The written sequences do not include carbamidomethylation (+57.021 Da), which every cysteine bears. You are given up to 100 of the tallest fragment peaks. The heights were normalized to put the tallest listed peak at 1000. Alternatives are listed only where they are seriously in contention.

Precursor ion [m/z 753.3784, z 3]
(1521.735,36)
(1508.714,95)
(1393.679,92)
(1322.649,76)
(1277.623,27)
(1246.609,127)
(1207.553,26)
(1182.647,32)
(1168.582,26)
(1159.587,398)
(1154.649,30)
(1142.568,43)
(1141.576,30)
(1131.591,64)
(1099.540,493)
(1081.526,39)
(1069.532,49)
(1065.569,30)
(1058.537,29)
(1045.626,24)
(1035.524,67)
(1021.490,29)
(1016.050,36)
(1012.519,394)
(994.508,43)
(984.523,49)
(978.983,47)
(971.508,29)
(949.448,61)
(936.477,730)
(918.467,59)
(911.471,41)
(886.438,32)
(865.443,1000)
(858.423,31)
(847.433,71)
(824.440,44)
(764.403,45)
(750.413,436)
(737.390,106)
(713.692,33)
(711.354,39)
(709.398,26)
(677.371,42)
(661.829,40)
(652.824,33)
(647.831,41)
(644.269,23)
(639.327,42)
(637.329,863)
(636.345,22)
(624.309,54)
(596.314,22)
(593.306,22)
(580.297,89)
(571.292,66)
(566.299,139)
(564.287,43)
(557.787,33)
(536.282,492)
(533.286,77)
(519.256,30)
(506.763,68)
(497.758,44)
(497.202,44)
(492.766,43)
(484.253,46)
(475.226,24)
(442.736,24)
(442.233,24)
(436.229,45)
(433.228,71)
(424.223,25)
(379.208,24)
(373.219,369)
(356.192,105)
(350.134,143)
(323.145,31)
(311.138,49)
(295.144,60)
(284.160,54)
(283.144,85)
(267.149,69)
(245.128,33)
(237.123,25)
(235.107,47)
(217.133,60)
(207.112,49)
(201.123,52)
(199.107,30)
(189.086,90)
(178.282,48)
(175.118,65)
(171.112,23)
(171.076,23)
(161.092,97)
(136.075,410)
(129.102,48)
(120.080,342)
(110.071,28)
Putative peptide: TSLGQHLQFFYADLTYPTR [confident]
Mods: none
Theoretical neutral mass: 2257.1168 Da
Error: -1.5 ppm
Explained intensity: 85%
Bonds covered: 15 of 18
From protein: Teneurin-3 (TENM3, Q9P273)
Organism: Homo sapiens
Precursor neutral mass: 2257.113 Da
What each peak is: 110.071 (imm. H); 120.080 (imm. F); 136.075 (imm. Y); 161.092 (a2); 171.076 (b2-H2O); 171.112 (internal-LG); 175.118 (y1); 189.086 (b2); 199.107 (internal-PT); 201.123 (internal-SL); 207.112 (internal-YA-CO); 235.107 (internal-YA); 267.149 (internal-FF-CO); 283.144 (internal-FY-CO); 284.160 (b3-H2O); 295.144 (internal-FF); 311.138 (internal-FY); 323.145 (internal-GQH); 350.134 (internal-YAD); 356.192 (y3-NH3); 373.219 (y3); 379.208 (internal-QHL); 424.223 (b8-H2O(2+)); 433.228 (b8(2+)); 436.229 (internal-LGQH); 497.202 (internal-FYAD); 497.758 (b9-H2O(2+)); 506.763 (b9(2+)); 519.256 (y4-NH3); 536.282 (y4); 571.292 (b10-H2O(2+)); 580.297 (b10(2+)); 596.314 (a6); 624.309 (b6); 637.329 (y5); 652.824 (b11-H2O(2+)); 661.829 (b11(2+)); 709.398 (a7); 737.390 (b7); 750.413 (y6); 847.433 (b8-H2O); 865.443 (b8); 886.438 (y14(2+)); 918.467 (y8-H2O); 936.477 (y8); 978.983 (y16(2+)); 984.523 (a9); 994.508 (b9-H2O); 1012.519 (b9); 1035.524 (y17(2+)); 1081.526 (y9-H2O); 1099.540 (y9); 1131.591 (a10); 1141.576 (b10-H2O); 1142.568 (b10-NH3); 1159.587 (b10); 1246.609 (y10); 1322.649 (b11); 1393.679 (b12); 1508.714 (b13); 1521.735 (y12)

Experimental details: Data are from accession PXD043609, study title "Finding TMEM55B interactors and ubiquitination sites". Sample: Homo sapiens. Conditions of this sample: strain: U2OS; material: cells; genotype: overexpression of TMEM55B-GFP; extract: GFP immunoprecipitation, gel bands. Enzymatic digestion was performed using trypsin. MS/MS on Orbitrap Fusion Lumos, fragmentation by HCD.